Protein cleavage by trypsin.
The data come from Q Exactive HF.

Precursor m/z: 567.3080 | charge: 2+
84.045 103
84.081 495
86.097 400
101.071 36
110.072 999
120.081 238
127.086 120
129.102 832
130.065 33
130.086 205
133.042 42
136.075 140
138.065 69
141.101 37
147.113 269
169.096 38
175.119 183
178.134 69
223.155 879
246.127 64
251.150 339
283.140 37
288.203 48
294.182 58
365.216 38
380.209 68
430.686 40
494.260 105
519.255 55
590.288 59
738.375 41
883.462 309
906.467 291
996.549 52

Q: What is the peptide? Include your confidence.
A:
1) HIFNKEAFK (confident)

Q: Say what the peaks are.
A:
  110.07 Imm-H
  223.16 a2
  129.10 y1-H2O
  84.08 Imm-K-NH3
  86.10 Imm-L/I
  251.15 b2
  883.46 y7
  147.11 y1
  120.08 Imm-F
  130.09 y1-NH3
  494.26 y4
  84.05 Imm-E-H2O
  380.21 b3-H2O
  294.18 y2
  519.26 int(FNKE)
  996.55 y8
  365.22 y3